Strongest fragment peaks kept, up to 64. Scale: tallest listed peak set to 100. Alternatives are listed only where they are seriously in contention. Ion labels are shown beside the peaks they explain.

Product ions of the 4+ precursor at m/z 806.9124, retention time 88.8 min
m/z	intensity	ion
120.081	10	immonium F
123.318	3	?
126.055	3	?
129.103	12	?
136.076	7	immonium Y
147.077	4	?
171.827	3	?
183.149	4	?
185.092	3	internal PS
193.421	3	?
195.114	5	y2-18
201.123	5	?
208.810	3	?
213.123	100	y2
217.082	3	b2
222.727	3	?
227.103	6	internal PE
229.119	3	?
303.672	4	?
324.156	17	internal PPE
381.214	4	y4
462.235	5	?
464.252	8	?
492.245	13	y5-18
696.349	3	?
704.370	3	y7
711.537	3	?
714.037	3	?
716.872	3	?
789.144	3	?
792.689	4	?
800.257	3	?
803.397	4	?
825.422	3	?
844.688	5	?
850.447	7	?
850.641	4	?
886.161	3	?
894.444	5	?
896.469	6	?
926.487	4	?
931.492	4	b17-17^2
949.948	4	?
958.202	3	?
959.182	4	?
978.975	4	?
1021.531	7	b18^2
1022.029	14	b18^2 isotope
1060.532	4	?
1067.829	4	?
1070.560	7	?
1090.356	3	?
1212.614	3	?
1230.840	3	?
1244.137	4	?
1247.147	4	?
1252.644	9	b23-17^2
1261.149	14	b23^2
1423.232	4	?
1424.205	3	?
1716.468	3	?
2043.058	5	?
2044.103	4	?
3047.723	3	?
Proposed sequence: DTLNNSKNRGFLKGFSVYPPPSTPPEPAPP (tentative)
Measured neutral mass: 3223.620 Da

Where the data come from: Origin (species): Trichoplusia ni. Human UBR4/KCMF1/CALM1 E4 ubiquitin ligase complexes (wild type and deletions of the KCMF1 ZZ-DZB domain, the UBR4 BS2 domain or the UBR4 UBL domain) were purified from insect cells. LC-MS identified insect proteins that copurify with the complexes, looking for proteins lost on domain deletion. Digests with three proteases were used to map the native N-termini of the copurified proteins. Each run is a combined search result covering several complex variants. Experimental condition: strain: High Five cells; material: purified recombinant human UBR4/KCMF1/CALM1 complex with copurified insect proteins; extract: HisTrap affinity and size-exclusion purification. Protease used: Asp-N. Peptides were fragmented with HCD and the spectra were recorded on Orbitrap Exploris 480.